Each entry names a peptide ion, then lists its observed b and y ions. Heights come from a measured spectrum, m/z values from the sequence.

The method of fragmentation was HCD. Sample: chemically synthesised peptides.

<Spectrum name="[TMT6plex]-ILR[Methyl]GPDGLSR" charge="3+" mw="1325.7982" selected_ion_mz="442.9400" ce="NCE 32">
<mz>175.119 262.151 313.731 322.672 342.242 343.254 351.182 375.235 432.257 436.241 448.282 456.338 476.793 492.783 533.335 547.283 576.851 644.336 701.358</mz>
<int>23 4 11 13 6 16 5 3 76 2 100 15 20 9 20 15 24 12 19</int>
<label>"y1" "y2" "b3++" "y6++" "b4++" "b1" "y7++" "y3" "y4" "y8++" "b6++" "b2" "b7++" "y9++" "b8++" "y5" "b9++" "y6" "y7"</label>
</Spectrum>

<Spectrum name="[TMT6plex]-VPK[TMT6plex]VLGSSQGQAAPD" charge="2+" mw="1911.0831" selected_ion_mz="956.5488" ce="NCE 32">
<mz>231.098 302.135 329.239 570.381 613.897 677.927 706.437 770.467 783.549 805.985 841.504 882.618 995.702 1052.723 1139.755 1226.787 1583.859 1610.963 1682.000</mz>
<int>38 6 29 1 3 9 9 62 2 91 100 5 4 1 2 1 2 2 2</int>
<label>"y2" "y3" "b1" "b7++" "b8++" "b9++" "b10++" "b11++" "b3" "b12++" "b13++" "b4" "b5" "b6" "b7" "b8" "y14" "b12" "b13"</label>
</Spectrum>

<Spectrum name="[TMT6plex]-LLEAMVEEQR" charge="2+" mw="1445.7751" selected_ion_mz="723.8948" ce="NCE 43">
<mz>175.119 303.178 343.254 432.220 456.338 561.263 585.381 656.418 660.331 787.459 791.372 862.409 886.527 991.451 1015.570 1104.535 1144.612</mz>
<int>82 100 85 26 30 6 49 59 5 39 5 16 11 7 6 11 2</int>
<label>"y1" "y2" "b1" "y3" "b2" "y4" "b3" "b4" "y5" "b5" "y6" "y7" "b6" "y8" "b7" "y9" "b8"</label>
</Spectrum>

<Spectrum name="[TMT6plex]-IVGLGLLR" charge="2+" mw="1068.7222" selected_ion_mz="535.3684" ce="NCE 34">
<mz>175.119 288.203 343.254 442.323 458.309 499.344 571.393 612.428 628.414 669.450 727.482 782.534 895.618</mz>
<int>100 4 64 28 9 14 4 19 31 69 77 89 38</int>
<label>"y1" "y2" "b1" "b2" "y4" "b3" "y5" "b4" "y6" "b5" "y7" "b6" "b7"</label>
</Spectrum>

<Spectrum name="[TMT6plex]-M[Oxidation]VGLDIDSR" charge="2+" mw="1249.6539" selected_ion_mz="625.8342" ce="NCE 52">
<mz>175.119 262.151 377.178 377.206 490.262 775.394</mz>
<int>24 100 1 2 7 1</int>
<label>"y1" "y2" "y3" "b1" "y4" "y7"</label>
</Spectrum>